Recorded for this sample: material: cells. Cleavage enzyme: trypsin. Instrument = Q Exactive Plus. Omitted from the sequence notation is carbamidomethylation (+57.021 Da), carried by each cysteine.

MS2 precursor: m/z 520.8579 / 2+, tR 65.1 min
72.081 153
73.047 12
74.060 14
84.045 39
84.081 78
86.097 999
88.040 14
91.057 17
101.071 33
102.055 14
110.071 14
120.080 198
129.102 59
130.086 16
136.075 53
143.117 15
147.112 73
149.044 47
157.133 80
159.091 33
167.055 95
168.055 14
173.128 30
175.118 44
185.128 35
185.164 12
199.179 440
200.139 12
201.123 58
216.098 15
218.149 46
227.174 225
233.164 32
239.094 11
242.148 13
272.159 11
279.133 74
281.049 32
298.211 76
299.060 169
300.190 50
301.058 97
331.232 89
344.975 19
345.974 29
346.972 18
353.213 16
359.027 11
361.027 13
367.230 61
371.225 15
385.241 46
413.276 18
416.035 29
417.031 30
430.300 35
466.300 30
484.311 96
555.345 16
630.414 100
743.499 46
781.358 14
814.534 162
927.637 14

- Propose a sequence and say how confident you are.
  LLAISLVLAK
Confidence: near certain, 99%

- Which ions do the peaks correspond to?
  * 147.112 = y1
* 218.149 = y2
* 331.232 = y3
* 430.300 = y4
* 630.414 = y6
* 743.499 = y7
* 814.534 = y8
* 227.174 = b2
* 298.211 = b3
* 129.102 = y1-H2O
* 130.086 = y1-NH3
* 200.139 = y2-H2O
* 201.123 = y2-NH3
* 413.276 = y4-NH3
* 199.179 = a2
* 157.133 = internal-LA-CO
* 185.128 = internal-LA
* 272.159 = internal-AIS
* 300.190 = internal-SLV
* 385.241 = internal-LAIS
* 72.081 = imm(V)
* 84.081 = imm(K-NH3)
* 86.097 = imm(L/I)

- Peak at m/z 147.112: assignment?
  The peak at m/z 147.112 belongs to y1, i.e. the last residue (K), charge 1+.

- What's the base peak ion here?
  The signal at m/z 86.097 corresponds to imm(L/I), namely the immonium ion of leucine or isoleucine.

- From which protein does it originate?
  Pheophorbide a oxygenase domain-containing protein (PTTT1_LOCUS29420, A0A8J9X642), residues 225 to 234.

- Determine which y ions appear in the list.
  y1, y2, y3, y4, y6, y7 and y8.